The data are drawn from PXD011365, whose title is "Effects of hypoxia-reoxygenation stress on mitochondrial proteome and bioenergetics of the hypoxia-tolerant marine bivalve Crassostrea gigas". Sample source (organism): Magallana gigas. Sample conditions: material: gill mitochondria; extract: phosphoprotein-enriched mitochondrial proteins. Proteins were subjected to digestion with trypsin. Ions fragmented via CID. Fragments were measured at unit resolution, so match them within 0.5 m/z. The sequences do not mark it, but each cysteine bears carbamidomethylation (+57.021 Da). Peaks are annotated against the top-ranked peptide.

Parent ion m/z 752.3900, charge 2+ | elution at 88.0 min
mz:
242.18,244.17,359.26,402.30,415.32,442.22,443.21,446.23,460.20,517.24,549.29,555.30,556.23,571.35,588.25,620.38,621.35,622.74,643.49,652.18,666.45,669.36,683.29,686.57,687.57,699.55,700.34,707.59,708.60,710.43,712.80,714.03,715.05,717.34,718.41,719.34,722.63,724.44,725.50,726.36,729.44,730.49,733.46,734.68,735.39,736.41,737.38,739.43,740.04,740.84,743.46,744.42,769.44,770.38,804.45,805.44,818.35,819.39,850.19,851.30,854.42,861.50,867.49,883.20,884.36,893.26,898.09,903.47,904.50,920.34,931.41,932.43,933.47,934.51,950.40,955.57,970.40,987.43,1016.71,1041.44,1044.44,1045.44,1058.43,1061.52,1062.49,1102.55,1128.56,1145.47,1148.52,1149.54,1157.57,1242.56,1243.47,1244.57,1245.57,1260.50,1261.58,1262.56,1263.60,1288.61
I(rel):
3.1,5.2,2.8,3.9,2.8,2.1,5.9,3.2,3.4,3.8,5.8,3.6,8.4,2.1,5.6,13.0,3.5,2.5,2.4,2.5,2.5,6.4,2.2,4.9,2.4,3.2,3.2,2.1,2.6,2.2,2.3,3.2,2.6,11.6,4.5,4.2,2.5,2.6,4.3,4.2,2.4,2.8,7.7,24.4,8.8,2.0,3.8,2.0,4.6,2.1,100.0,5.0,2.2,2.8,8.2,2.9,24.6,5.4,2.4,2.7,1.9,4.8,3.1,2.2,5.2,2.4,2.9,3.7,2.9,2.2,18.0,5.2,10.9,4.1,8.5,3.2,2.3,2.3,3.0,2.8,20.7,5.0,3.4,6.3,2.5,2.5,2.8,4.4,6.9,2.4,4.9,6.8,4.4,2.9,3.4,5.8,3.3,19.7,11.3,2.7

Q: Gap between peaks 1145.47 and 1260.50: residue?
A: The gap comes to 115.03. The residue that fits is aspartate (D), residue mass 115.03.

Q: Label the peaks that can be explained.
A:
- 244.17: y2
- 442.22: b4-H2O
- 443.21: b4-NH3
- 446.23: y4
- 460.20: b4
- 517.24: y5
- 555.30: b5-H2O
- 556.23: b5-NH3
- 588.25: y6
- 669.36: b6-NH3
- 717.34: y7
- 718.41: y7 isotope
- 743.46: precursor-H2O(2+)
- 769.44: b7-H2O
- 770.38: b7-NH3
- 818.35: y8
- 819.39: y8 isotope
- 931.41: y9
- 932.43: y9 isotope
- 970.40: b9-NH3
- 987.43: b9
- 1041.44: b10-NH3
- 1044.44: y10
- 1045.44: y10 isotope
- 1058.43: b10
- 1128.56: b11-NH3
- 1145.47: b11
- 1157.57: y11
- 1242.56: b12-H2O
- 1260.50: b12
- 1261.58: b12 isotope
- 1288.61: y12

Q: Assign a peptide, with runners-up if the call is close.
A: QSMILLTEAASDPK
Reliability: very strong, 99%